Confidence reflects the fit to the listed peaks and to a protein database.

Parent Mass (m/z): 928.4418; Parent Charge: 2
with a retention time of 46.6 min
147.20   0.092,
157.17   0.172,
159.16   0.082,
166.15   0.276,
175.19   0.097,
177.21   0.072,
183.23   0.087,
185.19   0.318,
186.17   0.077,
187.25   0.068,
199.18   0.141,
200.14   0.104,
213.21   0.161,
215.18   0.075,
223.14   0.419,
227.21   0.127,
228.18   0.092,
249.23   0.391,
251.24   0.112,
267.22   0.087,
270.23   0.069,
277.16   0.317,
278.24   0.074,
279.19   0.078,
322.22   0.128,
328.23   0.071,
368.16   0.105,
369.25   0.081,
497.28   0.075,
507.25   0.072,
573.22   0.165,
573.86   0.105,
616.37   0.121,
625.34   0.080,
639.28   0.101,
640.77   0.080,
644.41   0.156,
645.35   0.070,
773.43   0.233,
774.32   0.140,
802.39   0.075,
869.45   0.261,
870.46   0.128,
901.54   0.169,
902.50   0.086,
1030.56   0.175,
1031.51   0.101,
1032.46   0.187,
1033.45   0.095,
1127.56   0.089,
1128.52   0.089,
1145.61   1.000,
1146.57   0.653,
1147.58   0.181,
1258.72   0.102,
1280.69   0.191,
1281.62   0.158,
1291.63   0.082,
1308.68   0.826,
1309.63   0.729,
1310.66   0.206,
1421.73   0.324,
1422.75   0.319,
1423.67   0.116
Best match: YITEHEQEDYLLVGF
Assignment confidence: 99%
Calculated mass: 1854.8676 Da
Precursor mass error: +0.8 ppm
Explained intensity: 59%
Bond coverage: 12 of 14
Source protein: Guanine nucleotide-binding protein subunit gamma-1 (LOC725883, A0A7M7GNU1)
Taxon: Apis mellifera
Observed mass: 1854.869 Da
Specificity: one end was not made by the enzyme
Residues the ladder does not order: Y1-I2, T3-E4
Peak labels:
147.20   0.092 unassigned,
157.17   0.172 unassigned,
159.16   0.082 unassigned,
166.15   0.276 y1,
175.19   0.097 unassigned,
177.21   0.072 unassigned,
183.23   0.087 unassigned,
185.19   0.318 unassigned,
186.17   0.077 unassigned,
187.25   0.068 unassigned,
199.18   0.141 unassigned,
200.14   0.104 unassigned,
213.21   0.161 unassigned,
215.18   0.075 unassigned,
223.14   0.419 y2,
227.21   0.127 unassigned,
228.18   0.092 unassigned,
249.23   0.391 a2,
251.24   0.112 unassigned,
267.22   0.087 unassigned,
270.23   0.069 unassigned,
277.16   0.317 b2,
278.24   0.074 unassigned,
279.19   0.078 unassigned,
322.22   0.128 y3,
328.23   0.071 unassigned,
368.16   0.105 unassigned,
369.25   0.081 unassigned,
497.28   0.075 unassigned,
507.25   0.072 b4,
573.22   0.165 unassigned,
573.86   0.105 unassigned,
616.37   0.121 a5,
625.34   0.080 unassigned,
639.28   0.101 unassigned,
640.77   0.080 unassigned,
644.41   0.156 b5,
645.35   0.070 b5 isotope,
773.43   0.233 b6,
774.32   0.140 b6 isotope,
802.39   0.075 unassigned,
869.45   0.261 unassigned,
870.46   0.128 unassigned,
901.54   0.169 b7,
902.50   0.086 b7 isotope,
1030.56   0.175 b8,
1031.51   0.101 b8 isotope,
1032.46   0.187 unassigned,
1033.45   0.095 unassigned,
1127.56   0.089 b9-H2O,
1128.52   0.089 unassigned,
1145.61   1.000 b9,
1146.57   0.653 b9 isotope,
1147.58   0.181 unassigned,
1258.72   0.102 unassigned,
1280.69   0.191 unassigned,
1281.62   0.158 unassigned,
1291.63   0.082 b10-NH3,
1308.68   0.826 b10,
1309.63   0.729 b10 isotope,
1310.66   0.206 unassigned,
1421.73   0.324 b11,
1422.75   0.319 b11 isotope,
1423.67   0.116 unassigned

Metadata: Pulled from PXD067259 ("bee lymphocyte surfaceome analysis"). The sample originates from Apis mellifera. Sample details: material: hemocytes; extract: cell-surface tryptic shaving peptides. The digest was prepared with trypsin. Spectra were recorded on Orbitrap Exploris 240 using HCD fragmentation. Expect fragment mass errors of up to 0.5 m/z.